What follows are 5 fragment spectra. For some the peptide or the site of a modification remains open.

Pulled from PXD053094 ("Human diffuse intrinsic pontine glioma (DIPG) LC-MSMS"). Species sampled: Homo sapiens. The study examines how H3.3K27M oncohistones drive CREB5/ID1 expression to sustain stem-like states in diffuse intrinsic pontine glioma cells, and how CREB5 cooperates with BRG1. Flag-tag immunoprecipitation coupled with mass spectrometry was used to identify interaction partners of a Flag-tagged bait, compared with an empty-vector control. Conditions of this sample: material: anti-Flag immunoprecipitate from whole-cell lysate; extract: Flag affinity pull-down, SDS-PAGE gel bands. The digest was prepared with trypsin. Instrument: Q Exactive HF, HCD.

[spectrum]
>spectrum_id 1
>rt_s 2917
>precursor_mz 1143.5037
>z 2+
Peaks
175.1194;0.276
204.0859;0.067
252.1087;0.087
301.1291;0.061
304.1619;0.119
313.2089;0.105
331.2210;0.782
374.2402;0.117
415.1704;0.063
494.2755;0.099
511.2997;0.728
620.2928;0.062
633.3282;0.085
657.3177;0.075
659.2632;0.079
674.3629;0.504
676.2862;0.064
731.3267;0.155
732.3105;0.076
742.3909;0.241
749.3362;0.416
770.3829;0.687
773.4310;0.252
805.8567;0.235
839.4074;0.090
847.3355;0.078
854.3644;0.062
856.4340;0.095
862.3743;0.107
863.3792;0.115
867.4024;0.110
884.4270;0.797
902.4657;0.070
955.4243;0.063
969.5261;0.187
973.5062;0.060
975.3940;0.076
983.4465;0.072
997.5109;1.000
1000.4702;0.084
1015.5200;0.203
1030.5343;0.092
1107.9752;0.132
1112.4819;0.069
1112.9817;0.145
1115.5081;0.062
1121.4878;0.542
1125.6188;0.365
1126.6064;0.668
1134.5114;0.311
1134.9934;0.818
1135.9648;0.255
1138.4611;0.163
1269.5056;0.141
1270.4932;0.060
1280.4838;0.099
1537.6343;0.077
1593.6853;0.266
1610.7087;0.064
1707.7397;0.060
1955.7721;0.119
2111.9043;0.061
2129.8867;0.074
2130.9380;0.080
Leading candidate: no peptide assigned
Precursor neutral mass: 2284.993 Da

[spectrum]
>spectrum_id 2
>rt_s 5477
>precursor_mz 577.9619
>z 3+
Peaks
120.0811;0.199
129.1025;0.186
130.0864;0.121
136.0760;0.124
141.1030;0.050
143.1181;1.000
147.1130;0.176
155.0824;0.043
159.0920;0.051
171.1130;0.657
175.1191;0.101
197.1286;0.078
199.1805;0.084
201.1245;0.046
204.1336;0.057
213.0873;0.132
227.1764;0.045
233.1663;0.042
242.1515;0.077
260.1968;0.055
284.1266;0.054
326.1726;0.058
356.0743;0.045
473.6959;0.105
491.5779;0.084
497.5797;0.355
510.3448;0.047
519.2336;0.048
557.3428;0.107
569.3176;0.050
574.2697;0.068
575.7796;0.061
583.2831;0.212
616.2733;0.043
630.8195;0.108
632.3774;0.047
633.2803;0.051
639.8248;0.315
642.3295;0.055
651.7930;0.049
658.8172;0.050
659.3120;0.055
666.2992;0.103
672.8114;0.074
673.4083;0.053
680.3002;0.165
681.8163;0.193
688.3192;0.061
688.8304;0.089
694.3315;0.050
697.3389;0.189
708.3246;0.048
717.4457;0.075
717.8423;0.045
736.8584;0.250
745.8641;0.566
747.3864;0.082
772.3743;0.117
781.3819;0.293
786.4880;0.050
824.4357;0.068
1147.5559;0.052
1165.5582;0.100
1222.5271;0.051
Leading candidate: GLAPDLPEDLYHLIK plus a potassium ion in place of a proton (+37.956 Da), site not determined (confidence 90%)
Protein match: Small ribosomal subunit protein uS15 (RPS13, P62277); Organism: Homo sapiens; Precursor neutral mass: 1730.864 Da
Identified fragments:
- y1+ +K, 147.1130
- y2+ +I, 260.1968
- y4+ +HL, 510.3448
- y5+ +Y, 673.4083
- y6+ +L, 786.4880
- y9+ +PED[Cation:K], 1165.5582
- y9++, 583.2831
- y10++ +L, 639.8248
- y11++ +D, 697.3389
- y12++ +P, 745.8641
- y12+++, 497.5797
- y13++ +A, 781.3819
- b2+ +GL, 171.1130
- b3+ +A, 242.1515
- b11+, 1222.5271
- b12++ +H, 680.3002
- b13++ +L, 736.8584
- y1-H2O+, 129.1025
- y1-NH3+, 130.0864
- y9-H2O+, 1147.5559
- y9-H2O++, 574.2697
- y10-H2O++, 630.8195
- y11-NH3++, 688.8304
- y13-H2O++, 772.3743
- a2+, 143.1181
- internal-LI-CO, 199.1805
- internal-PD, 213.0873
- internal-LI, 227.1764
- internal-PDL, 326.1726
- immonium Y, 136.0760

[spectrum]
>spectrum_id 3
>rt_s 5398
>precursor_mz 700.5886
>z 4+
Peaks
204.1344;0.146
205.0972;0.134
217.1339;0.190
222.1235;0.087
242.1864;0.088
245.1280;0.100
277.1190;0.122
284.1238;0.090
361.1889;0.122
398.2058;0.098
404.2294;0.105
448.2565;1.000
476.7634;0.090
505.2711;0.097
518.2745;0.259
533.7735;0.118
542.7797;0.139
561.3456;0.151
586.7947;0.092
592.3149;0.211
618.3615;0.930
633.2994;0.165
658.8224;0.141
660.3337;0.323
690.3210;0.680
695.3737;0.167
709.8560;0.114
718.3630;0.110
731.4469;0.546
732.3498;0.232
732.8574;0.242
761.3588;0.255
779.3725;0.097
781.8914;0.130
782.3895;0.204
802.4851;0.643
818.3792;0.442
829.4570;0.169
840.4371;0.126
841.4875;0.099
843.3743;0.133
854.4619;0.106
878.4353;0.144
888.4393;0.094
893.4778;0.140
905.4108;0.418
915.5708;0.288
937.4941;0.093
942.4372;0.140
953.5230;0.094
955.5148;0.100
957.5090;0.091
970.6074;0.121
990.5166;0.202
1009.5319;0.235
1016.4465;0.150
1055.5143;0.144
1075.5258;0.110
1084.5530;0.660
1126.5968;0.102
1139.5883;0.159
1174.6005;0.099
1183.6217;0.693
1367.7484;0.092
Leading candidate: SGPFGQIFRPDNFVFGQSGAGN[Deamidated]NWAK (confidence 80%); else SGPFGQIFRPDNFVFGQSGAGNN[Deamidated]WAK (confidence 10%)
Precursor neutral mass: 2798.325 Da
Identified fragments, assuming the first:
- y3+ +WAK, 404.2294
- y4+ +N, 518.2745
- y5+ +N[Deamidated], 633.2994
- y6+ +G, 690.3210
- y7+ +A, 761.3588
- y8+ +G, 818.3792
- y9+ +S, 905.4108
- b9+, 990.5166
- b12++ +PDN, 658.8224
- b14++ +FV, 781.8914
- b20++, 1055.5143
- y10-NH3+, 1016.4465
- internal-NFV, 361.1889
- b14++ 13C, 782.3895

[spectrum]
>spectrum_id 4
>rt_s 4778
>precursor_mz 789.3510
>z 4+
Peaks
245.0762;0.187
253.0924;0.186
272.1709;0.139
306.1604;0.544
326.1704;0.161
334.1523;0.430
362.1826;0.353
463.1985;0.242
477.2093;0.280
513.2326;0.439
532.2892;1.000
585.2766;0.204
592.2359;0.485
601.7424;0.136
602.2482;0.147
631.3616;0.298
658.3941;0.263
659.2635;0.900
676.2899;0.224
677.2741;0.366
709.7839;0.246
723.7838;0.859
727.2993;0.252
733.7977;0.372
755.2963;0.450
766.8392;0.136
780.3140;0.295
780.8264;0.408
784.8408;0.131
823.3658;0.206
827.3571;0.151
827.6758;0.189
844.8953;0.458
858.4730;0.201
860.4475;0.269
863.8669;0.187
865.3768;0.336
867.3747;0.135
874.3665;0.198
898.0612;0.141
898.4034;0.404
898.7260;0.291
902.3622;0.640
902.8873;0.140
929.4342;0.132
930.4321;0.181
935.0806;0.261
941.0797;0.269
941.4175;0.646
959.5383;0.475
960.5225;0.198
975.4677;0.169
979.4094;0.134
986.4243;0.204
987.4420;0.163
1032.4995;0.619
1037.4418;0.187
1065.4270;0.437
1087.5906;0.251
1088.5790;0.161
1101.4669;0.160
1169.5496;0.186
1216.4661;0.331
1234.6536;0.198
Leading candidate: FWEVISDEHGIDPTGTYHGDSDLQLER, carrying a calcium ion in place of two protons (+37.947 Da) at an undetermined site (confidence 40%); else none of these (confidence 60%)
Precursor neutral mass: 3153.375 Da
Identified fragments:
- y5+, 658.3941
- y7+ +SD, 860.4475
- y8+ +D, 975.4677
- y9+ +G, 1032.4995
- y10+ +H, 1169.5496
- y10++, 585.2766
- y15++, 844.8953
- y22+++, 827.3571
- y24+++ +VI, 898.0612
- y25+++ +E, 941.0797
- b2+ +FW, 334.1523
- b3+ +E, 463.1985
- b12++, 733.7977
- b19+++, 727.2993
- b16-H2O++, 902.8873
- a2+, 306.1604
- precursor-H2O++++, 784.8408
- y24+++ 13C, 898.4034
- y25+++ 13C, 941.4175

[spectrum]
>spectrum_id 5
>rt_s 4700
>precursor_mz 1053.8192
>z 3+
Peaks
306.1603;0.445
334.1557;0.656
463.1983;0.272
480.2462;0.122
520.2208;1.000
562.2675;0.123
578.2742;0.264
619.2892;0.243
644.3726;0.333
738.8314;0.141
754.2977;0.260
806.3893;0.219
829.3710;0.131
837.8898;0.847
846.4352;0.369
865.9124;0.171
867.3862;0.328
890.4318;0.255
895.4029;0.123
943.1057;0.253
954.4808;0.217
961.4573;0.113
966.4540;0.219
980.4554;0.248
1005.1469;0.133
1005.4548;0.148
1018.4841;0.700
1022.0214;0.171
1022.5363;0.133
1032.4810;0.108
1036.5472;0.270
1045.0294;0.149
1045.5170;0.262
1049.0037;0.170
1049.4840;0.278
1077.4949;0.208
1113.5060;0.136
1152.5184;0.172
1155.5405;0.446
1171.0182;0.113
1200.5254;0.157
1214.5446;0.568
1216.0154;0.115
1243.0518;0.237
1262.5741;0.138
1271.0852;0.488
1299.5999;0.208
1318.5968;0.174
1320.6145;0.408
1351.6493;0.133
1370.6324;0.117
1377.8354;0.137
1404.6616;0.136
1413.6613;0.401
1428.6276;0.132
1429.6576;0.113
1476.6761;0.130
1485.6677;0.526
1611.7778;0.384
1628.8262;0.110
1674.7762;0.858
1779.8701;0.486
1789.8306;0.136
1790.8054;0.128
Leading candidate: FWE[Carbamidomethyl]VISDEHGIDPTGTYHGDSDLQLDR (confidence 90%)
Matched intensity: 60%; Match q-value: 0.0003; Protein match: Tubulin beta chain (TUBB, P07437); Organism: Homo sapiens; Precursor neutral mass: 3158.436 Da
Identified fragments:
- y5+, 644.3726
- y7+ +SD, 846.4352
- y8+ +D, 961.4573
- y9+ +G, 1018.4841
- y10+ +H, 1155.5405
- y10++, 578.2742
- y11+ +Y, 1318.5968
- y13+ +GT, 1476.6761
- y13++, 738.8314
- y15+ +PT, 1674.7762
- y15++, 837.8898
- y16++ +D, 895.4029
- y18++ +GI, 980.4554
- y20++ +EH, 1113.5060
- y21++ +D, 1171.0182
- y22++ +S, 1214.5446
- y23++ +I, 1271.0852
- y24++ +V, 1320.6145
- y25++ +E[Carbamidomethyl], 1413.6613
- b2+ +FW, 334.1557
- b3+ +E[Carbamidomethyl], 520.2208
- b4+ +V, 619.2892
- b9+, 1200.5254
- b11+ +GI, 1370.6324
- b12+ +D, 1485.6677
- y15-NH3++, 829.3710
- y23-NH3++, 1262.5741
- y25-H2O++, 1404.6616
- a2+, 306.1603